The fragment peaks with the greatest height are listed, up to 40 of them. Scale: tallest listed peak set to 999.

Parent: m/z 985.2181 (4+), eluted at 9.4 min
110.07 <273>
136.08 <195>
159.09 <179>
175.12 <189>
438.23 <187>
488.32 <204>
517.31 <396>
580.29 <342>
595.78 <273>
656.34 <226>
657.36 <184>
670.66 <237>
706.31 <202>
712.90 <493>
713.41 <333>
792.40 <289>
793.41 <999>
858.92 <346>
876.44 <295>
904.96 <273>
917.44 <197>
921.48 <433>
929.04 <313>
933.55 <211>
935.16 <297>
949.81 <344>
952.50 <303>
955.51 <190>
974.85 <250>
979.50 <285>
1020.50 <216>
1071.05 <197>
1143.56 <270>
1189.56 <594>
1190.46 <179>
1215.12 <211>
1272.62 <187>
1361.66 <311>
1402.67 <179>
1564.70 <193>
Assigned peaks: 175.12 [y1+ +R], 517.31 [y5+], 1189.56 [y11+], 713.41 [b7++], 793.41 [b8++ +C(+57.02)], 1071.05 [b14++], 876.44 [b10-H2O++], 904.96 [b11-H2O++], 136.08 [Imm-Y], 159.09 [Imm-W]
Best candidate: (+304.21)-K(+304.21)AESQC(+57.02)LC(+57.02)PSGWAGAYC(+57.02)DVPNVSC(+57.02)DIAASR
Confidence: toss-up
Observed mass: 3936.843 Da

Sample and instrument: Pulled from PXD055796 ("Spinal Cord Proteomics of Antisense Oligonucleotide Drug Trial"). The origin of the sample is Homo sapiens. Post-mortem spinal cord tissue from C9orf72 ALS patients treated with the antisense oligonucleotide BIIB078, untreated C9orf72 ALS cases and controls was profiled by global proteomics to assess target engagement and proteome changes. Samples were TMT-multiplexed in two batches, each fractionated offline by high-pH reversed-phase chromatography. Conditions of this sample: run type: fraction series; material: spinal cord tissue; extract: high-pH reversed-phase peptide fraction; fraction: 87. Digested with trypsin. The spectra come from Orbitrap Astral, and fragmentation was by HCD.